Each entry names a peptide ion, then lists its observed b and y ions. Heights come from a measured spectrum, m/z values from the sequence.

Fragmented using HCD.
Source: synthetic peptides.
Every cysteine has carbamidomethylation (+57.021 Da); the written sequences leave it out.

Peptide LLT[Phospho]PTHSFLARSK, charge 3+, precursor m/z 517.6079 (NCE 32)
#1 147.113   200 = y1
#2 227.175   310 = b2
#3 234.145   40 = y2
#4 287.687   30 = y5^2+
#5 372.178   80 = b6^2+
#6 390.246   50 = y3
#7 404.737   110 = y7^2+
#8 408.189   140 = b3
#9 415.694   50 = b7^2+
#10 461.283   230 = y4
#11 473.267   610 = y8^2+
#12 523.791   190 = y9^2+
#13 572.317   1000 = y10^2+
#14 574.367   320 = y5
#15 719.366   210 = y12^2+
#16 721.436   250 = y6
#17 808.468   420 = y7
#18 945.526   230 = y8
#19 1046.574   60 = y9
#20 1143.627   40 = y10

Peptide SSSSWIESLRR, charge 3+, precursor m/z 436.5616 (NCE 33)
#1 175.071   180 = b2
#2 175.119   200 = y1
#3 266.172   90 = y4^2+
#4 330.693   70 = y5^2+
#5 387.235   270 = y6^2+
#6 480.275   310 = y7^2+
#7 523.791   420 = y8^2+
#8 531.336   50 = y4
#9 567.307   1000 = y9^2+
#10 610.823   300 = y10^2+
#11 660.379   70 = y5
#12 773.463   40 = y6

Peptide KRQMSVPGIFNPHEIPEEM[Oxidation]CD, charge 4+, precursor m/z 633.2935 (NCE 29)
#1 134.045   172 = y1
#2 294.075   1000 = y2
#3 316.171   47 = b5^2+
#4 365.705   266 = b6^2+
#5 414.231   47 = b7^2+
#6 441.111   125 = y3
#7 442.742   31 = b8^2+
#8 498.266   16 = b13^3+
#9 499.284   141 = b9^2+
#10 541.280   172 = b14^3+
#11 544.302   47 = b4
#12 572.818   31 = b10^2+
#13 578.975   203 = b15^3+
#14 611.326   16 = b16^3+
#15 629.840   62 = b11^2+
#16 631.334   94 = b5
#17 654.340   78 = b17^3+
#18 697.354   62 = b18^3+
#19 730.403   578 = b6
#20 746.896   31 = b13^2+
#21 796.249   94 = y6
#22 811.417   234 = b14^2+
#23 867.959   406 = b15^2+
#24 884.477   78 = b8
#25 916.485   16 = b16^2+
#26 981.007   125 = b17^2+
#27 997.561   47 = b9
#28 1045.528   109 = b18^2+
#29 1258.672   31 = b11

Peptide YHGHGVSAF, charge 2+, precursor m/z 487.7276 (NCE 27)
#1 166.086   1000 = y1
#2 237.123   370 = y2
#3 276.619   50 = b5^2+
#4 301.130   290 = b2
#5 324.155   140 = y3
#6 326.154   250 = b6^2+
#7 358.151   30 = b3
#8 369.670   770 = b7^2+
#9 405.188   710 = b8^2+
#10 406.196   210 = y8^2+
#11 423.224   10 = y4
#12 480.245   20 = y5
#13 495.210   110 = b4
#14 552.231   160 = b5
#15 617.304   20 = y6
#16 651.300   530 = b6
#17 674.326   220 = y7
#18 738.332   270 = b7
#19 809.369   360 = b8
#20 811.385   50 = y8

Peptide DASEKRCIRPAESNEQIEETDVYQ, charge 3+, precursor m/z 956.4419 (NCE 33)
#1 147.076   570 = y1
#2 187.071   20 = b2
#3 310.140   580 = y2
#4 687.342   10 = b6
#5 707.349   70 = b12^2+
#6 750.865   20 = b13^2+
#7 807.886   80 = b14^2+
#8 872.408   260 = b15^2+
#9 936.437   500 = b16^2+
#10 992.979   220 = b17^2+
#11 1057.500   230 = b18^2+
#12 1116.558   20 = b9
#13 1122.021   120 = b19^2+
#14 1172.545   130 = b20^2+
#15 1230.059   1000 = b21^2+
#16 1279.593   90 = b22^2+
#17 1361.125   40 = b23^2+